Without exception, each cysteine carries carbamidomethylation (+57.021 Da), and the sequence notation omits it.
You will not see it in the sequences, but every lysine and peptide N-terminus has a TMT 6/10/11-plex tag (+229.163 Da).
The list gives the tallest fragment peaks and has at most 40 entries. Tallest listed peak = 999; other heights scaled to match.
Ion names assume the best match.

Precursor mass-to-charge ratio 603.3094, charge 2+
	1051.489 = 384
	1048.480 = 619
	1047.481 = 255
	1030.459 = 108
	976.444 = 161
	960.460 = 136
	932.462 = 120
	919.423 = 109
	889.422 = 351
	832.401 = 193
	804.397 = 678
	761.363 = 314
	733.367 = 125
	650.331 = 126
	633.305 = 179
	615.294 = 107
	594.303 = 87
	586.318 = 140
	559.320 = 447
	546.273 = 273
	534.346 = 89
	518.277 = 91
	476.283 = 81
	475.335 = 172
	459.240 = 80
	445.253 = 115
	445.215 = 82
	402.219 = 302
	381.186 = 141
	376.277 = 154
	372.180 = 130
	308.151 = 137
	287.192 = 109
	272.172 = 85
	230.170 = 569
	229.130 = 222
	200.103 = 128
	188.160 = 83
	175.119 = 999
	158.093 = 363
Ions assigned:
175.12 → y1 +R
445.25 → y5
804.40 → y9
919.42 → y10 +N(deam)
287.19 → b1 +G
402.22 → b2 +N(deam)
459.24 → b3 +G
546.27 → b4 +S
633.31 → b5 +S
761.36 → b6 +Q
832.40 → b7 +A
889.42 → b8 +G
960.46 → b9 +A
158.09 → y1-17
229.13 → y2-17
615.29 → b5-18
518.28 → a4
733.37 → a6
932.46 → a9
594.30 → parent-18^2
200.10 → internal QA
230.17 → whole tag
Shortlist:
* GN(deam)GSSQAGAAR (0.99)
Modifications: deamidation on N2
Chemical formula: C44[13C]4H81N16[15N]O19
Monoisotopic mass: 1204.5999 Da
Precursor error: +3.6 ppm
Explained intensity: 62%
Bonds covered: 10 of 10
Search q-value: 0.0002
Protein match: Ras-related protein Rab-21 (Rab21, P35282)
Position in protein: 190-200
Protein's organism: Mus musculus
Precursor neutral mass: 1204.604 Da
Order taken from the database: none

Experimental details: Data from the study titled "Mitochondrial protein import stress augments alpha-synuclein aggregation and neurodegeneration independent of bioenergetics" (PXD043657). Taxon: Mus musculus. Conditions of this sample: material: spinal cord, Triton X-100 insoluble fraction; extract: 0.5% Triton X-100 insoluble fraction. The protease here was trypsin. Instrument: Orbitrap Fusion Lumos.